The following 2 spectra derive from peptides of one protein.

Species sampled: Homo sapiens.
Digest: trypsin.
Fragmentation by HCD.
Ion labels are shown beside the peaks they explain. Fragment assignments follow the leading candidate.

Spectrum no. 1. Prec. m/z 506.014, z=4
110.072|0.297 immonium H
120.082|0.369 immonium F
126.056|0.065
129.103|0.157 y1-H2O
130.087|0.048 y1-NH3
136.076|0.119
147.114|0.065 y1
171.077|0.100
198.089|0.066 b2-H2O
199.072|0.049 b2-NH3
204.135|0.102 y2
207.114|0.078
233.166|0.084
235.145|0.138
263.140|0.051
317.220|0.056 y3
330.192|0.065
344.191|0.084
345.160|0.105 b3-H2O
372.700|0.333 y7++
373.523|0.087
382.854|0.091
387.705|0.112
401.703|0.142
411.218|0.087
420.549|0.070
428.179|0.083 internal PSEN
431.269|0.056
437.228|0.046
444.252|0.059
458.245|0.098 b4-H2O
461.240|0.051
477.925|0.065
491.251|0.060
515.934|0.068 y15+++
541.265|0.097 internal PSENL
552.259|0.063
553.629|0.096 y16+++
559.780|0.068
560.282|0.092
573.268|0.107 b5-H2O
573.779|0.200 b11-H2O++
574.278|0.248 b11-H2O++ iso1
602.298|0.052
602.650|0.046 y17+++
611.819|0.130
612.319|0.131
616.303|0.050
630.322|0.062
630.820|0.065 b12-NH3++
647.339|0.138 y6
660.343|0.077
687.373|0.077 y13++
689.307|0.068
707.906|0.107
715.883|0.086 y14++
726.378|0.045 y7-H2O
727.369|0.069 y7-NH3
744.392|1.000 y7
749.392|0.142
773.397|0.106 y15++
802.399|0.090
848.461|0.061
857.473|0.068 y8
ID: QSFLDGGKGHHLPSENLGK (very high, 99%)

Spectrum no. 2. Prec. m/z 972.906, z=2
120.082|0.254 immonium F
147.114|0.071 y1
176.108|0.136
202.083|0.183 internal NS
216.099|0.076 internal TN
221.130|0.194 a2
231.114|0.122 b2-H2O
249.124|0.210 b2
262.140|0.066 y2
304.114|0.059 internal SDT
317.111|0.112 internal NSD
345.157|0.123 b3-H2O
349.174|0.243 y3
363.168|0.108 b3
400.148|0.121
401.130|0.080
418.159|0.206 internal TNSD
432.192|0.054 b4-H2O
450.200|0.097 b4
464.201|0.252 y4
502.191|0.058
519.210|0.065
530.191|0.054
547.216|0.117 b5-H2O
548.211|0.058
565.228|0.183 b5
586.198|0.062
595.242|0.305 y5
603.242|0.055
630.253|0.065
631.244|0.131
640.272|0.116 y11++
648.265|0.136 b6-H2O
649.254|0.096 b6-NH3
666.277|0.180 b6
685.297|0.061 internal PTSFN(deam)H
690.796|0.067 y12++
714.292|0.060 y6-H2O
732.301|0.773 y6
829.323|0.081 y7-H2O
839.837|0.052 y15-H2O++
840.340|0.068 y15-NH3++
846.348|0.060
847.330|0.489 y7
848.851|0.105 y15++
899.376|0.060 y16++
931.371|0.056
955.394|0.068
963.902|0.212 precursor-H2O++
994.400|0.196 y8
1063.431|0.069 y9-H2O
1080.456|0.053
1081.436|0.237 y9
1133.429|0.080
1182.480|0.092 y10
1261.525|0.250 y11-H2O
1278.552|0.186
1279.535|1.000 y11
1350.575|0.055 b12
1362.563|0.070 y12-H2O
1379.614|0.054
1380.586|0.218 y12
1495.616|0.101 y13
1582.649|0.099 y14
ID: FTNSDTPTSFN(deam)HMDSDK (very high, 99%)

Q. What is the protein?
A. Torsin-1A-interacting protein 2 (TOR1AIP2, Q8NFQ8).

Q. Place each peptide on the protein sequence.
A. QSFLDGGKGHHLPSENLGK (92-110), FTNSDTPTSFNHMDSDK (426-442).

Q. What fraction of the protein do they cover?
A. 36 of 470 residues (8%).